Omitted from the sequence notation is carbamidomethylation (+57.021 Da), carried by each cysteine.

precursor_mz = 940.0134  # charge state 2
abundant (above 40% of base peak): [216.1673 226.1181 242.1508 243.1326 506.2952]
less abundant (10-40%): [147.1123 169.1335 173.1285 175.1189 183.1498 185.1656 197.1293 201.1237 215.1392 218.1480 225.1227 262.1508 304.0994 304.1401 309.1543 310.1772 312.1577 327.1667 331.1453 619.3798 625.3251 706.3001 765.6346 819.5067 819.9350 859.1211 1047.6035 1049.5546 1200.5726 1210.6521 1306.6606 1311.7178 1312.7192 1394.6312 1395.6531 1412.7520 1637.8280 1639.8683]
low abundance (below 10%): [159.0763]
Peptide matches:
  LQPQTTYDITVLPVYK, 99%
Theoretical neutral mass: 1878.0139 Da; Share of listed intensity explained: 37%; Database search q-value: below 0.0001; Neutral mass: 1878.012 Da
Peak identities:
147.1123 → y1
225.1227 → b2-NH3
242.1508 → b2
309.1543 → PQT-H2O internal
310.1772 → y2
327.1667 → PQT internal
506.2952 → y4
619.3798 → y5
706.3001 → PQTTYD internal
819.5067 → y7
1047.6035 → y9
1210.6521 → y10
1311.7178 → y11
1312.7192 → y11 M+1
1412.7520 → y12

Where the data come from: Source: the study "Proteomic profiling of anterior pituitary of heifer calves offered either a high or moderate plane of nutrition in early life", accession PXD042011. This one is from Bos taurus. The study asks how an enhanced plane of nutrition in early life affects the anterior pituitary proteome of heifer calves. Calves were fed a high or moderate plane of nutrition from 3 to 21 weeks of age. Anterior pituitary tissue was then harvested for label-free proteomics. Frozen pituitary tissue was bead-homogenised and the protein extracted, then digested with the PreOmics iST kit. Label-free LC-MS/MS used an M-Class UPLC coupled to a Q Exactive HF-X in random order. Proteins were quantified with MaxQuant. Sample conditions: material: anterior pituitary; time: 21 weeks of age. The enzyme used for digestion was trypsin. MS/MS fragmentation: HCD.